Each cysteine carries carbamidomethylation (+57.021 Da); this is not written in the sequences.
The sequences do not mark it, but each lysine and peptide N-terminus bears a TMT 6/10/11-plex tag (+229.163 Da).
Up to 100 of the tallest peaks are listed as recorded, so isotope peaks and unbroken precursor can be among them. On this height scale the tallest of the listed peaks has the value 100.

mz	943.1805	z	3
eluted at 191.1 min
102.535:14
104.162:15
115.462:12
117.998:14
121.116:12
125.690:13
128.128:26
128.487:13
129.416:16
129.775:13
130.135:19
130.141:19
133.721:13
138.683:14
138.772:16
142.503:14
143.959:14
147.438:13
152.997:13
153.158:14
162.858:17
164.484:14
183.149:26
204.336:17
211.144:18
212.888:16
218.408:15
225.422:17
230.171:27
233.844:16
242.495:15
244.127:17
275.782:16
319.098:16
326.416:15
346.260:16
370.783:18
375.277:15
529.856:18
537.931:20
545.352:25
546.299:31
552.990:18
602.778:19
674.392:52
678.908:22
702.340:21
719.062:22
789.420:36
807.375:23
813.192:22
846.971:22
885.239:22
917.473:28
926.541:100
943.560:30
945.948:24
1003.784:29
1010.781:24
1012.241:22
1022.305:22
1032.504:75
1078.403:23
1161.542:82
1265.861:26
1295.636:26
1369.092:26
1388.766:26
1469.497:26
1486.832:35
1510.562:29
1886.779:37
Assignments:
- reporter ion, 128.128
- reporter ion, 130.135
- reporter ion, 130.141
- tag ion, 230.171
- b3+, 545.352
- y5+, 546.299
- b4+, 674.392
- b5+, 789.420
- b6+, 917.473
- y9+, 926.541
- b7+, 1032.504
- b8+, 1161.542
Suggested sequence: TTIEDQDELSSLLQVPLVAGTVNR
Match probability: 0.90
Chemical formula: C119[13C]4H208N31[15N]O43
Cleavages seen: 8 of 23
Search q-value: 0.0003
Observed mass: 2826.520 Da
Residues whose order the peaks leave open: T1-I3, L9-V15, P16-A19, G20-R24

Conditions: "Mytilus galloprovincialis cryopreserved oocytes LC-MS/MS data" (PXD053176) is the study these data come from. The sample is from Mytilus galloprovincialis. Recorded for this sample: material: oocytes; multiplexed conditions: seawater control, DMSO 1.5 M, ethylene glycol 1.5 M, each cryoprotectant with flash freezing or monitored slow freezing; fraction: 4. Digestion protease: trypsin. Tandem mass spectra were obtained on LTQ Orbitrap Elite.